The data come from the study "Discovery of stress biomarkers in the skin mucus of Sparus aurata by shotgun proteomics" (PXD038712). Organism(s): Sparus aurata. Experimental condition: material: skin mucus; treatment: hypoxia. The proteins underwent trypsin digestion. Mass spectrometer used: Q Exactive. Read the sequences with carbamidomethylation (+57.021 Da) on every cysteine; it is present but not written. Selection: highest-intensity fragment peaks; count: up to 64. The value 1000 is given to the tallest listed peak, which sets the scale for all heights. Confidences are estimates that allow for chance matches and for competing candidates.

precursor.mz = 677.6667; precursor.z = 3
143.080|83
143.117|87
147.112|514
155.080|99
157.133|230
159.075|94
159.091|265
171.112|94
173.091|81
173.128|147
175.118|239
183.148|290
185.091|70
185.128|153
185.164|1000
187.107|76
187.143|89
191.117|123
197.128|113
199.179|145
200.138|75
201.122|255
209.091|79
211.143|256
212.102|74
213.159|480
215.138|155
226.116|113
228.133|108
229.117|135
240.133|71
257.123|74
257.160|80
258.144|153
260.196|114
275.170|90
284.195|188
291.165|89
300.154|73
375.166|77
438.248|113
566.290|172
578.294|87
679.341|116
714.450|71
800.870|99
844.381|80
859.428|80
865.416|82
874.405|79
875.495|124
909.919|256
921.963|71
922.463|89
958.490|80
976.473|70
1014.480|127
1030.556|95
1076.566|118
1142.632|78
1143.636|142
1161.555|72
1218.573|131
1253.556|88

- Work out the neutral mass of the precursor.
  2029.978 Da, where the mass equals 3 times (m/z − 1.00728).

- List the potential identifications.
  LVAFGTSHGFGLYDYQQK
Match confidence: high

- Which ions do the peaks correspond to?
  147.112: y1
185.164: a2
213.159: b2
257.160: y2-H2O
258.144: y2-NH3
275.170: y2
284.195: b3
566.290: y4
800.870: y14 2+
844.381: y6
874.405: y15 2+
909.919: y16 2+
1014.480: y8
1161.555: y9
1218.573: y10

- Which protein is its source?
  LLGL scribble cell polarity complex component 2 (LLGL2, A0A671VEE8), residues 596 to 613.

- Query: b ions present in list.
  b2 and b3.

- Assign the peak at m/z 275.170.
  m/z 275.170 is assigned as y2, that is, the last 2 residues (QK), charge 1+.